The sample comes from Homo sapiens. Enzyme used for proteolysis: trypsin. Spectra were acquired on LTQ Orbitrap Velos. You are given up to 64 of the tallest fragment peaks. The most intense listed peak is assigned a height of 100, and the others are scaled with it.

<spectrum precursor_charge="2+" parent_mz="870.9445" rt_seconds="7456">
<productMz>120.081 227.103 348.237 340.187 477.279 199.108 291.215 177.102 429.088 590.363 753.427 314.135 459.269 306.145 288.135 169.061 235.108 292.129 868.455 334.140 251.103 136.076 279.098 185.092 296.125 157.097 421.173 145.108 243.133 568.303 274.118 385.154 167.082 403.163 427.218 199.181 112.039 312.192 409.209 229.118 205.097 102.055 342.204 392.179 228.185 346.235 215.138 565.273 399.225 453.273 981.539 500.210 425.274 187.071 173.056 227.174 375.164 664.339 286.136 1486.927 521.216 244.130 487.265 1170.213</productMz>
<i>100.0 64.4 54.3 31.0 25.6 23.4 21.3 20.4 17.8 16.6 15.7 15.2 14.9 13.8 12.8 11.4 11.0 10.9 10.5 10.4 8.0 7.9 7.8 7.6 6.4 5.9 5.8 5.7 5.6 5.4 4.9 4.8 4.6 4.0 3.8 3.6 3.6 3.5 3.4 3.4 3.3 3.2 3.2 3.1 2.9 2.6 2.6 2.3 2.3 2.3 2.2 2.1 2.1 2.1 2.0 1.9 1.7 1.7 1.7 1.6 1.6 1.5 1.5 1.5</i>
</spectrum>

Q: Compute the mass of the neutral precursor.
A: With 1.00728 as the proton mass, (m/z − 1.00728) × 2 = 1739.874 Da.

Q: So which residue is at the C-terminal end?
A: Lysine, written K.

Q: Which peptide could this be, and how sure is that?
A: [Acetyl]-SGFSPELIDYLEGK[iTRAQ4plex]
Assignment confidence: 99%
Also possible: nothing close

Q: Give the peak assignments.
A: 291.22 [y1], 348.24 [y2], 477.28 [y3], 590.36 [y4], 753.43 [y5], 868.46 [y6], 981.54 [y7], 187.07 [b2], 334.14 [b3], 421.17 [b4], 459.27 [y3-H2O], 169.06 [b2-H2O], 403.16 [b4-H2O], 500.21 [b5-H2O], 102.06 [a1], 306.15 [a3], 157.10 [int. SP-CO], 167.08 [int. SP-H2O], 177.10 [int. GF-CO], 185.09 [int. SP], 199.11 [int. PE-CO], 199.18 [int. LI-CO], 205.10 [int. GF], 215.14 [int. EL-CO], 227.10 [int. PE], 227.17 [int. LI], 229.12 [int. ID], 235.11 [int. FS], 243.13 [int. EL], 251.10 [int. DY-CO], 274.12 [int. GFS-H2O], 279.10 [int. DY], 292.13 [int. GFS], 296.13 [int. SPE-H2O], 314.14 [int. SPE], 340.19 [int. PEL], 342.20 [int. LID], 392.18 [int. IDY], 427.22 [int. SPEL], 453.27 [int. PELI], 120.08 [imm. F], 136.08 [imm. Y], 145.11 [whole tag]